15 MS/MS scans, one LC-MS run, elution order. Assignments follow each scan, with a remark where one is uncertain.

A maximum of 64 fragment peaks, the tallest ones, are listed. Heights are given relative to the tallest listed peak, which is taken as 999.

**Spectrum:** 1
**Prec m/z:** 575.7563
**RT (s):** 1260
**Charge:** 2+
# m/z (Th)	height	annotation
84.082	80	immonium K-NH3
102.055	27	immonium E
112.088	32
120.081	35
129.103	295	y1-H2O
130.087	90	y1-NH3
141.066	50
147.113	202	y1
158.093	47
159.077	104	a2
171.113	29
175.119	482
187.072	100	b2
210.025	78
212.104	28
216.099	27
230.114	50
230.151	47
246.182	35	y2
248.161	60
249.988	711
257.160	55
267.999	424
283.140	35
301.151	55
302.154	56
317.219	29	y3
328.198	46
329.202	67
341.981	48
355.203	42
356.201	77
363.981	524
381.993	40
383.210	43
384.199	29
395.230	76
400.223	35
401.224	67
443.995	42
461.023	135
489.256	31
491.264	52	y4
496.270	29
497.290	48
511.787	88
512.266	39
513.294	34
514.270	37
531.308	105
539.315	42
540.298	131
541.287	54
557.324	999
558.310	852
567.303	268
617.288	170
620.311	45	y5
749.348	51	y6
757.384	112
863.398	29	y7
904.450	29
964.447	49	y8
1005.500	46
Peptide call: GETNEEC(pam)AVK (tentative, 40%)

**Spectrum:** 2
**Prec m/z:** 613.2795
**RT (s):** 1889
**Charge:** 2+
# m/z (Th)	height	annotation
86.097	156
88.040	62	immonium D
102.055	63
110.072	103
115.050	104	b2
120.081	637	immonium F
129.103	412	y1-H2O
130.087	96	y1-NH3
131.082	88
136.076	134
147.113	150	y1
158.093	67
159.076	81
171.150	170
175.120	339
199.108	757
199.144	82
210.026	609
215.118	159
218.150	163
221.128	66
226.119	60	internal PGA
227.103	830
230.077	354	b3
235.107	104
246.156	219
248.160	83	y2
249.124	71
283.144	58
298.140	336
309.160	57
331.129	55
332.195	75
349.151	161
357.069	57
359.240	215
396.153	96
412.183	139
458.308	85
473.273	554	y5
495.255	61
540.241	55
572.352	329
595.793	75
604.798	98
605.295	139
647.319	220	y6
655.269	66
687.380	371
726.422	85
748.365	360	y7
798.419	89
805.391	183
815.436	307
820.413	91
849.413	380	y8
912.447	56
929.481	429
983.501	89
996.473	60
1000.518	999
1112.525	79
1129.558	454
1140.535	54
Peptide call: GGDFTTC(pam)PGATK (good, 90%)

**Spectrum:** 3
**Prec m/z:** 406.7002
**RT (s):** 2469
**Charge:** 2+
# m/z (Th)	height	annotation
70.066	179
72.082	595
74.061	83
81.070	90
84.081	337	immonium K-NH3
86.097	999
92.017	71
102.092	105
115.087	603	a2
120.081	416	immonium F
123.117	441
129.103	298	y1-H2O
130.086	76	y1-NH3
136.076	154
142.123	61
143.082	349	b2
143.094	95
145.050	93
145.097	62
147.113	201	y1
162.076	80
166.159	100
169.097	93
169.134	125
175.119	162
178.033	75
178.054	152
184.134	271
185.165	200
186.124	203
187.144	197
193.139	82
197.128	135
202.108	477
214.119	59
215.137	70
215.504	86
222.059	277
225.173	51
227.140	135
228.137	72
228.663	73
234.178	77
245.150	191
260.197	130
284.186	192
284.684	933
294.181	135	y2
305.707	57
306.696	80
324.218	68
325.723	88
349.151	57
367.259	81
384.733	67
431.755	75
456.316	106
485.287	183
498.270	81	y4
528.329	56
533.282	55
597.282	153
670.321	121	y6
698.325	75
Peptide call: AAGN(deam)GFFK (fair, 65%)

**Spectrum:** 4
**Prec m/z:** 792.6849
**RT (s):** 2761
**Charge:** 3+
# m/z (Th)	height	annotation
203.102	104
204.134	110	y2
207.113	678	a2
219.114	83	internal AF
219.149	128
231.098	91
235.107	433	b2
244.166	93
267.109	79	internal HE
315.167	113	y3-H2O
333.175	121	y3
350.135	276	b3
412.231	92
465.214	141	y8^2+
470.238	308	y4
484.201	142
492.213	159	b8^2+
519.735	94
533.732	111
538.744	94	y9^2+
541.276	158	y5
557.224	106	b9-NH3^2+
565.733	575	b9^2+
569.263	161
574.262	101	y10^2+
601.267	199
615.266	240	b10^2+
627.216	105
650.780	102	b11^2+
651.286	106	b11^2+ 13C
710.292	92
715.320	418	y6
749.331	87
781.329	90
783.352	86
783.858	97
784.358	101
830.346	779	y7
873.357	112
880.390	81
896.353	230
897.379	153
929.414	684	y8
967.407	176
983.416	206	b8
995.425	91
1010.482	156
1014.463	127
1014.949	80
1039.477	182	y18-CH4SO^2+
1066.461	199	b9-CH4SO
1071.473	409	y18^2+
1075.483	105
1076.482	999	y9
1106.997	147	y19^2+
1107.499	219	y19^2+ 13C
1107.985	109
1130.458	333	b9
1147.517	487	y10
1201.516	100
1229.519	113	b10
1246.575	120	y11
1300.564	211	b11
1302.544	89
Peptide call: YADAYRNEM(ox)VAFVDC(pam)AHEGK (fair, 75%)

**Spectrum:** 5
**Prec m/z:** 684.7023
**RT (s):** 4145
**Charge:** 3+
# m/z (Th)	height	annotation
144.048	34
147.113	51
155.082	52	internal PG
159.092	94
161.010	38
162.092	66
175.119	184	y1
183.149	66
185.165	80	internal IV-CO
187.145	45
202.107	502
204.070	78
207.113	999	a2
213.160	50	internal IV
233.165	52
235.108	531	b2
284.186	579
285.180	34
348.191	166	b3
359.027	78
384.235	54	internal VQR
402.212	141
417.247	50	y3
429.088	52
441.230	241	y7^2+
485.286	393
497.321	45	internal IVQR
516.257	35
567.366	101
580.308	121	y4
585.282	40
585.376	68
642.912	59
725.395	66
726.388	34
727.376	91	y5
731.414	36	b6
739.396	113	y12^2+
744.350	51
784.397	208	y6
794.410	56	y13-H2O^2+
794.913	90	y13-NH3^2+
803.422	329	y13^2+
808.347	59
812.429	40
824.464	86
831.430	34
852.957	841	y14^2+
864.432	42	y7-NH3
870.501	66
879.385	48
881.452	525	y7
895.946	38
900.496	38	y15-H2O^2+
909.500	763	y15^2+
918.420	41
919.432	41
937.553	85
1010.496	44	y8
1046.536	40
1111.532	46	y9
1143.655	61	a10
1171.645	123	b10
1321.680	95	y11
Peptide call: SFIVQRPITEPGFYLER (firm, 99%)

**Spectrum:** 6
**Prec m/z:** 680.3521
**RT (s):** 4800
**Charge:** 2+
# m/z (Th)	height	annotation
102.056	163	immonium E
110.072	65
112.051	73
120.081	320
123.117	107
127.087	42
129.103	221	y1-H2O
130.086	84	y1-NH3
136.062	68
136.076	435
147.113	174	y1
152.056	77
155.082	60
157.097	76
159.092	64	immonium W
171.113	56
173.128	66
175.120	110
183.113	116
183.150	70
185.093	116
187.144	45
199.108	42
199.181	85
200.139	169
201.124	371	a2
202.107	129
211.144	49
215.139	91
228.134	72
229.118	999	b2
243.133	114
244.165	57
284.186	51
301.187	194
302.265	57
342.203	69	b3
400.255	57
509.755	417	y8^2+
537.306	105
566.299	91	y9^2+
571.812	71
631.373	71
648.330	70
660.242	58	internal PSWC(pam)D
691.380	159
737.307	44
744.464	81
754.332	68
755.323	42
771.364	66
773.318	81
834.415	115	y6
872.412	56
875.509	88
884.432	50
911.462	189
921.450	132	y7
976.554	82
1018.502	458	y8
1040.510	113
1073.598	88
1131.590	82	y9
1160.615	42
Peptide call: VELPSWC(pam)DLVK (fair, 70%)

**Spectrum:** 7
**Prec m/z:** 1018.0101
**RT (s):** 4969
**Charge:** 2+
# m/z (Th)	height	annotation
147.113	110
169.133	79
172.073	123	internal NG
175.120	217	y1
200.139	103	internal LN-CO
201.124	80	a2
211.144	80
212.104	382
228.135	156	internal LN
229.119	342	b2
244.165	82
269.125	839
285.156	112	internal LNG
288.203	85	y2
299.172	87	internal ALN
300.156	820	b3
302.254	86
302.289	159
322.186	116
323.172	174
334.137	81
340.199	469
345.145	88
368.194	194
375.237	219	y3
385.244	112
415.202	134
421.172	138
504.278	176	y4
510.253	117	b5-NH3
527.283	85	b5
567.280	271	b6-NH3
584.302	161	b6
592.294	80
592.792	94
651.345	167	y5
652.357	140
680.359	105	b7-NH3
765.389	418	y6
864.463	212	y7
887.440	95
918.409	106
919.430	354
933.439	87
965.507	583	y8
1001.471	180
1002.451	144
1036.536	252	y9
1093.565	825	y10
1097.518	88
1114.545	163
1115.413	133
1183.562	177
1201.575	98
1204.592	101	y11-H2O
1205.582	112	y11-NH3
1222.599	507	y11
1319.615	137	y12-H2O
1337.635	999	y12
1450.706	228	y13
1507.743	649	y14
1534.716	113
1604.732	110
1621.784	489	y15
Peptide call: LDALNGLDEGATVNFESLR picked at isotope +1 (firm, 99%)

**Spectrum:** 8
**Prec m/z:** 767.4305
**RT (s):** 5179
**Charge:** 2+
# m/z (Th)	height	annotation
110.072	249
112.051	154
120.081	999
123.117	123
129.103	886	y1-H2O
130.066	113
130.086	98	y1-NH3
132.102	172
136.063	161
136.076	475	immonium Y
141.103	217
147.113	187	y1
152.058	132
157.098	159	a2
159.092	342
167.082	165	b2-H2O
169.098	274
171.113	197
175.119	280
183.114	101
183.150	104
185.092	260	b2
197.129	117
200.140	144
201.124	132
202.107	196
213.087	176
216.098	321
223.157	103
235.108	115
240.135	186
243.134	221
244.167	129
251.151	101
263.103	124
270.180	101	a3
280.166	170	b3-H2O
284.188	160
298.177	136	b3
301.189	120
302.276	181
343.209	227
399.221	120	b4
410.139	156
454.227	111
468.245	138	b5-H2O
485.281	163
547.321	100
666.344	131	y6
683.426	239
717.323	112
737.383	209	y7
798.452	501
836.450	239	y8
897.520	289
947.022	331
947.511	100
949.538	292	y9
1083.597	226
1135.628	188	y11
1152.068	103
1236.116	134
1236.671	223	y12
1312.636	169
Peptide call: PSITSVIVAGLADYK (firm, 99%)

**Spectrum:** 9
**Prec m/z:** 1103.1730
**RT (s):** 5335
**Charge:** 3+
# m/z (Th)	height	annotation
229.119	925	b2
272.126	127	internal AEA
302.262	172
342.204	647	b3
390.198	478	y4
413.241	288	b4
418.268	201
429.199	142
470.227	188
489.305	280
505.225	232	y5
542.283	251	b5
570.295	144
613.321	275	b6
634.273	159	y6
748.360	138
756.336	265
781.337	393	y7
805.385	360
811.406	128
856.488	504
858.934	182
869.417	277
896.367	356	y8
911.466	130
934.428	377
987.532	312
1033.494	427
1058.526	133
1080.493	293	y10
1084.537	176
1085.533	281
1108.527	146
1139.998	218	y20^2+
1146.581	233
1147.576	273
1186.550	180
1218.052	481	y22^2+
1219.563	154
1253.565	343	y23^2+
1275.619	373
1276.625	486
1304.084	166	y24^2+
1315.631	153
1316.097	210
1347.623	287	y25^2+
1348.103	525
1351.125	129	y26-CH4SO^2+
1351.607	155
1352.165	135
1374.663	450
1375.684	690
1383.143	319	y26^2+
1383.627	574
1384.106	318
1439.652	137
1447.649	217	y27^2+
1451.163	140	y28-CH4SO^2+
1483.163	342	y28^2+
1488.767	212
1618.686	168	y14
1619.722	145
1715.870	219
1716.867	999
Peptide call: DLIAEASTAGVMTAQTKDEFM(ox)ALDFEDGEGK picked at isotope +1 (good, 85%); else DLIAEASTAGVM(ox)TAQTKDEFMALDFEDGEGK picked at isotope +1 (speculative, 15%)
The doubt is over which residue is modified.

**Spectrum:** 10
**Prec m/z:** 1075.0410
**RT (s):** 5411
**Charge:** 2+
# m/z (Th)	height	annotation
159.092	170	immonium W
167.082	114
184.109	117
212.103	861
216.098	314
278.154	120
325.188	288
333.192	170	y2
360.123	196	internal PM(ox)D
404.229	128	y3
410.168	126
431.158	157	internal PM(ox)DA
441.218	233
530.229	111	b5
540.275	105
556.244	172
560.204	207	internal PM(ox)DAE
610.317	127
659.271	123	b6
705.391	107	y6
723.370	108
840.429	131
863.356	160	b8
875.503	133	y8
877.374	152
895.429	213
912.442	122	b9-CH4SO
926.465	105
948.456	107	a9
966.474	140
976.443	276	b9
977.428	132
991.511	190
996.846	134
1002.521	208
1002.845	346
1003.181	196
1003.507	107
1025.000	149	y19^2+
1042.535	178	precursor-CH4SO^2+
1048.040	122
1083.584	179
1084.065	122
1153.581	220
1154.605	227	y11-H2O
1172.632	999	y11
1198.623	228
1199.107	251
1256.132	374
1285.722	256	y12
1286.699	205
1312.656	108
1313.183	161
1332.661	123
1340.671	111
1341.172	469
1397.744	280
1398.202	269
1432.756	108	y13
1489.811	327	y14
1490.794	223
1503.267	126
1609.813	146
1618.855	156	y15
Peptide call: VPM(ox)DAEGFLPAEGITSLAWK picked at isotope +1 (firm, 99%)

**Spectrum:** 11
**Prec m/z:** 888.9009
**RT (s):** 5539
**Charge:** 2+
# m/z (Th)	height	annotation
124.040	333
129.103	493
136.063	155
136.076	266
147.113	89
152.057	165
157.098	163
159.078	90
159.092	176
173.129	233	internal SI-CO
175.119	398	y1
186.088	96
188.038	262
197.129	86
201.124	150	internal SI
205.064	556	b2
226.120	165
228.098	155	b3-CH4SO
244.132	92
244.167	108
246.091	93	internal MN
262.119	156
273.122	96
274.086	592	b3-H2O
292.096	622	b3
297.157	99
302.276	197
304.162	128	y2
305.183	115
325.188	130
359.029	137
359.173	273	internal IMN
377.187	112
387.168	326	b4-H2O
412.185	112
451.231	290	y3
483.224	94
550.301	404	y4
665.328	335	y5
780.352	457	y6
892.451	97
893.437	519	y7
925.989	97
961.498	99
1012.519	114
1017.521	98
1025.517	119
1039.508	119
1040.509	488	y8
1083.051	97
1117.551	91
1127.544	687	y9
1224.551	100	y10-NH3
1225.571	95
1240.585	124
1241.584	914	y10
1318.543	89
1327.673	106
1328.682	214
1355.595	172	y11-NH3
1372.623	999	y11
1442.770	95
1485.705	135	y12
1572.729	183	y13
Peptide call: GM(ox)SIMNSFIN(deam)DVFER (firm, 99%)

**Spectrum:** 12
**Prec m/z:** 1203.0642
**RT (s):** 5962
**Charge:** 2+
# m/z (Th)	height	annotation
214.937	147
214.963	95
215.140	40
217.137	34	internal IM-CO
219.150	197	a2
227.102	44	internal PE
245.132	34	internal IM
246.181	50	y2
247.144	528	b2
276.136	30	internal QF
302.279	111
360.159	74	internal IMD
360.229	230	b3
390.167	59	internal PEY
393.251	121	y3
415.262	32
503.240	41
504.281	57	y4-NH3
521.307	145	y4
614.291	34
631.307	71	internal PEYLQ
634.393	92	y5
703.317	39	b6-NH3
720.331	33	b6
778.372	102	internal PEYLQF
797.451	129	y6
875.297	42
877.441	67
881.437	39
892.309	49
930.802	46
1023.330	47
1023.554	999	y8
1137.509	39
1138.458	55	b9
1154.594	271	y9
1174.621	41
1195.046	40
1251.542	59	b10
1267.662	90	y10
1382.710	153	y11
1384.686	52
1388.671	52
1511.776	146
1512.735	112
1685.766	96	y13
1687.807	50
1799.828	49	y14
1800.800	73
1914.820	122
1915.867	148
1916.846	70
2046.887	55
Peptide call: VFIMDNC(pam)EDLMPEYLQFVK (fair, 75%)

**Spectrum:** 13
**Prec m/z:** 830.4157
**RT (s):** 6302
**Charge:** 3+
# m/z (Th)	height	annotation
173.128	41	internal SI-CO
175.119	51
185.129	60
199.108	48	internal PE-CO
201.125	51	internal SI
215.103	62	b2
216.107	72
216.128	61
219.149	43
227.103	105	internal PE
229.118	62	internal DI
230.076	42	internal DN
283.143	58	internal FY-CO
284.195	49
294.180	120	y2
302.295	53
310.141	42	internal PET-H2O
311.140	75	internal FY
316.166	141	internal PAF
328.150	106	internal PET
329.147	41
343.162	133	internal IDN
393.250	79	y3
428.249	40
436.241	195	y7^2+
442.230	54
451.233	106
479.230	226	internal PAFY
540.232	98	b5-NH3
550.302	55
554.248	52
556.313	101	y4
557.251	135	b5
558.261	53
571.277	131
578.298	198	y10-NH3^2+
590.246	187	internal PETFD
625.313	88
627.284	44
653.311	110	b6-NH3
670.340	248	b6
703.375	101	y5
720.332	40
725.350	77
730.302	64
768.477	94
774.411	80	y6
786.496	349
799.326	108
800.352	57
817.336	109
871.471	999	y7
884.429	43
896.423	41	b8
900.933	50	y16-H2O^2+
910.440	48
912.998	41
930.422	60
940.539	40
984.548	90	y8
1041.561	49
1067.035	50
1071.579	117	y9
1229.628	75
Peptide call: VDIDNLPETFDGTSIPAFYVFK picked at isotope +1 (firm, 99%)

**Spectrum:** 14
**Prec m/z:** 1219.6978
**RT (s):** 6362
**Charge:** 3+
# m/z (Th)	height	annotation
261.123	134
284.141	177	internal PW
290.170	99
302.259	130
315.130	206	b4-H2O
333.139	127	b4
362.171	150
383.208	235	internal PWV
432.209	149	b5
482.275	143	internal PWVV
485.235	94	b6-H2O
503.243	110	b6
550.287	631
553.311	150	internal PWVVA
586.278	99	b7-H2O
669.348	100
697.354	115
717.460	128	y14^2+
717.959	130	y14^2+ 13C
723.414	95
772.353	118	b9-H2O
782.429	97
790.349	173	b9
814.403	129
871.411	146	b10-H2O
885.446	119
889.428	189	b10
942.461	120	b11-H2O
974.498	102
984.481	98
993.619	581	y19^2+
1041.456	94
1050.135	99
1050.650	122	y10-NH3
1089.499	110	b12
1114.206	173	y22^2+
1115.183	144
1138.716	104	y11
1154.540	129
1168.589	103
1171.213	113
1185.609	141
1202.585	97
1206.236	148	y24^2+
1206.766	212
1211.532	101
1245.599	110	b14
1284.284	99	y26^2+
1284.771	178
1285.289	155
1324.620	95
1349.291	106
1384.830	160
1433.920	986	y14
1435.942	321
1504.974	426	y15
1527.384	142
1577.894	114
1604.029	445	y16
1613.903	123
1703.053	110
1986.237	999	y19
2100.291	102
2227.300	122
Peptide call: SSSAVATGEVAEGVALGALPWVVAPVVALAALRPVISK picked at isotope +1 (good, 90%)

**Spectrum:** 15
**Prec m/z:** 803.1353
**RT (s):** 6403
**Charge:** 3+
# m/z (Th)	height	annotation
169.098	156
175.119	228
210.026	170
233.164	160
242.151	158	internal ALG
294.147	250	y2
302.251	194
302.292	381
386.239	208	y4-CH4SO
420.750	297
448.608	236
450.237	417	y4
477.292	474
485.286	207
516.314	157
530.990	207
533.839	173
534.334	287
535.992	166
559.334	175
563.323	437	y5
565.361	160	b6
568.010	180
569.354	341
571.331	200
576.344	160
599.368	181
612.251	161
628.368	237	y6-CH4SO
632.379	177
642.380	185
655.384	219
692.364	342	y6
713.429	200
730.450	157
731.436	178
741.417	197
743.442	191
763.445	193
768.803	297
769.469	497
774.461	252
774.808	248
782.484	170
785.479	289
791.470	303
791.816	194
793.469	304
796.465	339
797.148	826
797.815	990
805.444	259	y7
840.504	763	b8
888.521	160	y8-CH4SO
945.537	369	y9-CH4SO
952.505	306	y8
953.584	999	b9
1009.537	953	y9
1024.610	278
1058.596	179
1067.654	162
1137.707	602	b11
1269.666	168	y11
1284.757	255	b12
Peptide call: IPALGLFQIIAFIGFLEIGVM(ox)K picked at isotope +1 (firm, 99%)

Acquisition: The sample analysed here came from Ectocarpus siliculosus. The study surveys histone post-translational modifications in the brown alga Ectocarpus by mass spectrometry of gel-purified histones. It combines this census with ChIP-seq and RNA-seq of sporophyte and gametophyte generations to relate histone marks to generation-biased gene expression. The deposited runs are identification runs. Histones acid-extracted from isolated nuclei, TCA-precipitated, separated on 14% SDS-PAGE; bands excised and digested with trypsin/LysC (or chymotrypsin, ArgC, elastase); nanoLC-MS/MS on Q Exactive HF-X or TripleTOF 6600, Mascot search. The sample: strain: Ec32; material: histones from isolated nuclei; extract: acid-extracted histones, SDS-PAGE gel band, protease digest. enzyme=trypsin. Acquisition details: instrument Q Exactive HF-X, fragmentation HCD.